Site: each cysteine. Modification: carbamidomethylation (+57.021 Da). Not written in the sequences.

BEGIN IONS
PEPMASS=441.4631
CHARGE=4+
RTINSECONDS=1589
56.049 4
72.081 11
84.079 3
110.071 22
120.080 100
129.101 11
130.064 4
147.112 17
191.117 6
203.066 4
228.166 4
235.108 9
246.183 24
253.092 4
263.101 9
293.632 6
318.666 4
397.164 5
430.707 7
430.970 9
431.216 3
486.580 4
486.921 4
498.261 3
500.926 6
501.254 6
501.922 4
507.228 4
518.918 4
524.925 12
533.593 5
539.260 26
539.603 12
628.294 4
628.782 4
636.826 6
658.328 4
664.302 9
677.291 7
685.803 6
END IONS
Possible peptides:
  FDSVHGQWK[Carbamyl]HHDVK	0.35
Precursor neutral mass: 1761.823 Da
Identified fragments: 147.112 (y1), 246.183 (y2), 498.261 (y4), 500.926 (y12(3+)), 539.260 (y13(3+)), 263.101 (b2), 293.632 (b5(2+)), 129.101 (y1-18), 235.108 (a2), 203.066 (internal-DS), 253.092 (internal-HD), 72.081 (imm(V)), 84.079 (imm(K-17)), 110.071 (imm(H)), 120.080 (imm(F))

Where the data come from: Origin (species): Morus alba. Protease used: trypsin. The instrument was 6550 iFunnel Q-TOF LC/MS, and the fragmentation method was CID.